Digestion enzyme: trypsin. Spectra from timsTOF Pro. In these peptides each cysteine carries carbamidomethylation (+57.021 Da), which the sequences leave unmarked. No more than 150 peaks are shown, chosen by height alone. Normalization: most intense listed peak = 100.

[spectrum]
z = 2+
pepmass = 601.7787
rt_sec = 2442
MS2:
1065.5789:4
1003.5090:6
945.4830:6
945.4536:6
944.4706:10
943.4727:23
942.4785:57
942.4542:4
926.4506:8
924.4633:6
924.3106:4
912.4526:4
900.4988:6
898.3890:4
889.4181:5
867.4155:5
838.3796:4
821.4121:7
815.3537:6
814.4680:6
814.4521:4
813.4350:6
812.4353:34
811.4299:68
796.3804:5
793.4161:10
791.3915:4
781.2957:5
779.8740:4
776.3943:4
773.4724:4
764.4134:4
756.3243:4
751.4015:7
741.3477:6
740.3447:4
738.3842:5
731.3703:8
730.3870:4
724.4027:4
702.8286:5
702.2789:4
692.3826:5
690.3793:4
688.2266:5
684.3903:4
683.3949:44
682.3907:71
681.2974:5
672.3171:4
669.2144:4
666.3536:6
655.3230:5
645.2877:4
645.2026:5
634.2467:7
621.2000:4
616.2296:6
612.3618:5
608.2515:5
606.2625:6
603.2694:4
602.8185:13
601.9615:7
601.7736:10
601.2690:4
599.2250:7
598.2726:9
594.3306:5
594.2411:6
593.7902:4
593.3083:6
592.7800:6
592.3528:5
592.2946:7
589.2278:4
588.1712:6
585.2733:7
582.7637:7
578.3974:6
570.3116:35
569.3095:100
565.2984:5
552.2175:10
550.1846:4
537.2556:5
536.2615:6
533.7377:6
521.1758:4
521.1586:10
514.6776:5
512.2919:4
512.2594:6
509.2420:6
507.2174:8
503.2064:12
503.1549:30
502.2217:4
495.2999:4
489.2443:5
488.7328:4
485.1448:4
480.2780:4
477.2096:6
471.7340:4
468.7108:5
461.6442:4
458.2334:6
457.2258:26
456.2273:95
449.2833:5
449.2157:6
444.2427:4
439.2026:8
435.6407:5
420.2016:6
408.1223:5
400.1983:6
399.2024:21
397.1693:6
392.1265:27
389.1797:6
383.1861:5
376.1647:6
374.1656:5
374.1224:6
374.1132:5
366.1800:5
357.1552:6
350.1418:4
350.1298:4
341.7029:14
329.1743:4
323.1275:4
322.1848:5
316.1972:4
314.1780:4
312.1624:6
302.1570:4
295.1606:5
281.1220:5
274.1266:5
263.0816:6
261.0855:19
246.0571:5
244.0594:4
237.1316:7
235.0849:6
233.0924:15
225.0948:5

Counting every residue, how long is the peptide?
Length: 10 residues.

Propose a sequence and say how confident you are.
EMMELLGSHR, 0.99

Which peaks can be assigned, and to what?
y3 +SHR	399.2024
y4 +G	456.2273
y5 +L	569.3095
y6 +L	682.3907
y6++	341.7029
y7 +E	811.4299
y8 +M	942.4785
y8++	471.7340
y9++ +M	537.2556
b2 +EM	261.0855
b3 +M	392.1265
b4 +E	521.1586
b5 +L	634.2467
y4-NH3	439.2026
y7-H2O	793.4161
y8-H2O	924.4633
b3-H2O	374.1224
b4-H2O	503.1549
b5-H2O	616.2296
a2	233.0924
p-H2O++	592.7800
int(SH)	225.0948
y5 M+1	570.3116
y6 M+1	683.3949
y7 M+1	812.4353
y7 M+2	813.4350